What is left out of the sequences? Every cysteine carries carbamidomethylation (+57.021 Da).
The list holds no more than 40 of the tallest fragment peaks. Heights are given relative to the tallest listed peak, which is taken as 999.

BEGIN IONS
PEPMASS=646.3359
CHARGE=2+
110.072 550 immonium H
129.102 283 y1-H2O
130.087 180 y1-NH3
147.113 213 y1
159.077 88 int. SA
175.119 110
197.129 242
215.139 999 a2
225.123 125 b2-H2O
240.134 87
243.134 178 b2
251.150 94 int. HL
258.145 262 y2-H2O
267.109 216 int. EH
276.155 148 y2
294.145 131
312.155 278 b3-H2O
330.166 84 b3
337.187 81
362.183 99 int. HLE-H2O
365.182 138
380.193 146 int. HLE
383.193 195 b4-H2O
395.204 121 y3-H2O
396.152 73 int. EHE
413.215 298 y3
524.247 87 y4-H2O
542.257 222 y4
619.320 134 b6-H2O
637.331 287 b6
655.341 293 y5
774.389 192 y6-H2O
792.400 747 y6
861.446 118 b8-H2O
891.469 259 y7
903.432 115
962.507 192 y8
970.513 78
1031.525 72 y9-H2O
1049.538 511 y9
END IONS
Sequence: ELSAVHLEHEK 99%
PTMs: none
Chemical formula: C56H90N16O19
Theoretical neutral mass: 1290.6568 Da
Error: +0.3 ppm
Share of listed intensity explained: 89%
Backbone bonds with an ion: 9 of 10
Measured neutral mass: 1290.657 Da
Order not shown by the fragments: E1-L2

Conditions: Species in the dataset: Spodoptera frugiperda and Trichoplusia ni. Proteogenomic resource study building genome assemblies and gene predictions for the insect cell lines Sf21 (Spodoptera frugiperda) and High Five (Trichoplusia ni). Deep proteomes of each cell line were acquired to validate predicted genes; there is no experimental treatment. The sample: strain: Sf21; material: cells; extract: tryptic peptides, high pH reversed-phase prefractionated; method: MaxQuant Andromeda peak list, HCD FTMS. Digestion protease: trypsin. Processing: isotope clusters collapsed and converted to charge 1; other peaks left as measured.